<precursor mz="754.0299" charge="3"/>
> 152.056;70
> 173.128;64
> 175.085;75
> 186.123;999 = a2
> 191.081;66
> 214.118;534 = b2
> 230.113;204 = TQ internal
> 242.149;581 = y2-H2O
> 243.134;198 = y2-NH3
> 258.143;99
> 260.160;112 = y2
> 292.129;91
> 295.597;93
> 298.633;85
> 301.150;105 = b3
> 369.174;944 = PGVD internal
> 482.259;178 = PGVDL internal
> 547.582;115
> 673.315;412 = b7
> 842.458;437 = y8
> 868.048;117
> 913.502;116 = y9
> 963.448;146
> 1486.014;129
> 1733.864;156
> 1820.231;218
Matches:
1. NVSTGDVNVEM[Oxidation]NAAPGVDLTQL 0.90
Modified residues: oxidation on M11; Molecular formula: C93H154N26O37S; Calculated monoisotopic mass: 2259.0689 Da; Bond coverage: 6 of 21; Specificity: one end was not made by the enzyme

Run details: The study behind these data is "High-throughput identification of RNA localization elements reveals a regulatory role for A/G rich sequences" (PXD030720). Source organism: Mus musculus. Sample details: material: RNA pull-down eluate from differentiated neuronal cell lysate; extract: desthiobiotinylated RNA affinity purification. The proteins underwent trypsin digestion. The instrument in this experiment was Q Exactive HF. Peaks come from MaxQuant's processed lists, in which most multiply charged fragments are given as 1+.